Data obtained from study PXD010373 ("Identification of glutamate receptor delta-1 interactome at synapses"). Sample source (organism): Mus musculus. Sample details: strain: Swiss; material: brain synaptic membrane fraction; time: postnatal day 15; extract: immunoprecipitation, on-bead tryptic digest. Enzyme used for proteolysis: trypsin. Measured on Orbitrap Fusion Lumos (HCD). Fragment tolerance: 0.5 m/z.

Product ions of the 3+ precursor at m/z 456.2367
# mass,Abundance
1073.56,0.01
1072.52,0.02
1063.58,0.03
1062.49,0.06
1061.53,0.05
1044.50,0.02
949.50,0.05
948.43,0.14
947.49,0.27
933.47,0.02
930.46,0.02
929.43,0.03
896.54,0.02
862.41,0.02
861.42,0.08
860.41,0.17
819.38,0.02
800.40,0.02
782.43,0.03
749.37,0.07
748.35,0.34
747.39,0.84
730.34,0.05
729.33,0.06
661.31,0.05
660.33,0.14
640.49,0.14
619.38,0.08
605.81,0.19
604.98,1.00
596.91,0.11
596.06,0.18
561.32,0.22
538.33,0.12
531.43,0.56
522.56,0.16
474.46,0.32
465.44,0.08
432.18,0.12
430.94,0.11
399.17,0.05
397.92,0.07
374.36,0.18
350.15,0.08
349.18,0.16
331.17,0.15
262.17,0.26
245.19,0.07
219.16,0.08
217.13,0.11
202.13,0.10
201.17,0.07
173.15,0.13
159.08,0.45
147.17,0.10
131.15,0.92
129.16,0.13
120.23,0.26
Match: SAFNSISVEREK [confident]
PTMs: none; Error: -0.4 ppm; Matched intensity: 74%; Bond coverage: 10 of 11; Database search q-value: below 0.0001; Neutral mass: 1365.688 Da
Matched peaks: 147.17 (y1); 432.18 (y3); 561.32 (y4); 660.33 (y5); 331.17 (y5 2+); 747.39 (y6); 374.36 (y6 2+); 860.41 (y7); 430.94 (y7 2+); 947.49 (y8); 474.46 (y8 2+); 1061.53 (y9); 531.43 (y9 2+); 604.98 (y10 2+); 640.49 (y11 2+); 159.08 (b2); 129.16 (y1-H2O); 729.33 (y6-H2O); 929.43 (y8-H2O); 465.44 (y8-H2O 2+); 131.15 (a2); 120.23 (immonium F); 661.31 (y5 M+1); 748.35 (y6 M+1); 861.42 (y7 M+1); 930.46 (y8-H2O M+1); 948.43 (y8 M+1)